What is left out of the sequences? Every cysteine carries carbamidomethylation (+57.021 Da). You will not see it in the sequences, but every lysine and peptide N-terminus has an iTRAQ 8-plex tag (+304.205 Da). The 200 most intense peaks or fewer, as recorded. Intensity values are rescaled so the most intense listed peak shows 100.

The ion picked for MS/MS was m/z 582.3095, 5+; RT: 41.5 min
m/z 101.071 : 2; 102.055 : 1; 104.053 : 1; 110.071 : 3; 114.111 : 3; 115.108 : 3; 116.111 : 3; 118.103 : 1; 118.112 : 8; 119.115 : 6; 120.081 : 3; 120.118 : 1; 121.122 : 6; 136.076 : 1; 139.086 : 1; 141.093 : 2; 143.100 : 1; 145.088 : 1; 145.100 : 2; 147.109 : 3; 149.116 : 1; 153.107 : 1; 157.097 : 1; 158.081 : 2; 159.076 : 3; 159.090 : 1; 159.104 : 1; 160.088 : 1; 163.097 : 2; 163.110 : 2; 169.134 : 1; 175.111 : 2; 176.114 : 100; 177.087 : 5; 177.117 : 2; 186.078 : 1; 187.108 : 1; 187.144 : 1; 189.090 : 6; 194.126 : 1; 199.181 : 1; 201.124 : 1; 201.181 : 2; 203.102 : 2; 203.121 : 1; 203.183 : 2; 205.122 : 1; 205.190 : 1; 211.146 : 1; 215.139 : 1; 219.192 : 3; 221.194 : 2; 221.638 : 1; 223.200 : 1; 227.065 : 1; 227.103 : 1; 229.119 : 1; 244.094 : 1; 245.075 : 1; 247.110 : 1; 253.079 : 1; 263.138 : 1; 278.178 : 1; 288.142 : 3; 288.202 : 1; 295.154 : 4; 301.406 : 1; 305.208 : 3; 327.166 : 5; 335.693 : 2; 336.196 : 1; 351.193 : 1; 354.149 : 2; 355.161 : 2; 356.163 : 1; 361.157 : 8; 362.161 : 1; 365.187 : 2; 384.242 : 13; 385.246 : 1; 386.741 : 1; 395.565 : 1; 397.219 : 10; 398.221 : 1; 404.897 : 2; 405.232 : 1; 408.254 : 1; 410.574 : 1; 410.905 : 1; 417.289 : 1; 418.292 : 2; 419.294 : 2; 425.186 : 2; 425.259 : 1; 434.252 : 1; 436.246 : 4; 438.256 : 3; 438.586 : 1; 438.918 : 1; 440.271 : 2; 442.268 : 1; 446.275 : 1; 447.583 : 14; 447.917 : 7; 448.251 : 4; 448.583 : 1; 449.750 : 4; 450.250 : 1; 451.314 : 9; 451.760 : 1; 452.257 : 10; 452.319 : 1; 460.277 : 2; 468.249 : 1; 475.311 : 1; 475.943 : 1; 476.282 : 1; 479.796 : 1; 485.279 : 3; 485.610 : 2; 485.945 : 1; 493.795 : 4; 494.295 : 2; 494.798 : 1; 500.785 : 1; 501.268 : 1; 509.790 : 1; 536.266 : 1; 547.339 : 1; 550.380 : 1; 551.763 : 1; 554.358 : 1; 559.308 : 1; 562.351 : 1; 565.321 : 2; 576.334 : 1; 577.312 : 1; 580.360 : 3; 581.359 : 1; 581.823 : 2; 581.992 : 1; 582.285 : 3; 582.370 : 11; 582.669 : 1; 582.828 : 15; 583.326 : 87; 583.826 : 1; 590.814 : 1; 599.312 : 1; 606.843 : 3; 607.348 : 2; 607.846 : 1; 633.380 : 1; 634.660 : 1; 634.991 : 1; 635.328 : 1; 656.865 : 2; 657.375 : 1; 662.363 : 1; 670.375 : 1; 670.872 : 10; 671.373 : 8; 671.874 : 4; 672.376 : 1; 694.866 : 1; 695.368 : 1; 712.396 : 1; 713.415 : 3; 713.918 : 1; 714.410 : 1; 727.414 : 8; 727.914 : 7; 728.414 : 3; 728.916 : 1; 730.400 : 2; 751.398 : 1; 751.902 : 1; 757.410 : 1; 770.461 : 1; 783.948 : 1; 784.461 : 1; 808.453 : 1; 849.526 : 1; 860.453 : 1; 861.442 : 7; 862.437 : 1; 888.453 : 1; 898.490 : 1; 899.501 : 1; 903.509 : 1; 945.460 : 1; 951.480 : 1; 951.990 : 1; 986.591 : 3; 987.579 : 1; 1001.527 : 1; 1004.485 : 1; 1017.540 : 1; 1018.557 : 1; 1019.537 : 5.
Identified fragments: [(451.314, "y1 +K"), (580.360, "y2 +E"), (442.268, "b1 +H"), (221.638, "b1^2+"), (278.178, "b2^2+ +I"), (670.375, "b3 +D"), (335.693, "b3^2+"), (898.490, "b5 +ID"), (449.750, "b5^2+"), (590.814, "b8^2+ +PAN"), (694.866, "b10^2+ +AH"), (751.398, "b11^2+ +I"), (501.268, "b11^3+"), (577.312, "b13^3+ +LD"), (562.351, "y2-H2O"), (751.902, "y11-NH3^2+"), (101.071, "imm Q"), (102.055, "imm E"), (110.071, "imm H"), (114.111, "reporter ion"), (115.108, "reporter ion"), (116.111, "reporter ion"), (118.103, "reporter ion"), (118.112, "reporter ion"), (119.115, "reporter ion"), (120.118, "reporter ion"), (121.122, "reporter ion"), (336.196, "b3^2+ isotope"), (450.250, "b5^2+ isotope"), (452.319, "y1 isotope"), (581.359, "y2 isotope"), (695.368, "b10^2+ isotope"), (899.501, "b5 isotope")]
Proposed peptide: HIDIDPANAHILDGNAQDLEK
Confidence: 90%
Modified residues: only the fixed ones
Share of listed intensity explained: 12%
Taxon: Penaeus vannamei
Stretches of unproven order: I4-D5, P6-N8, A9-H10, L12-D13, G14-L19

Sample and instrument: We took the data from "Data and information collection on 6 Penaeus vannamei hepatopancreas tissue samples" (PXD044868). Organism: Penaeus vannamei. The protein sample was treated with trypsin for digestion. The experiment used Q Exactive HF as its mass spectrometer.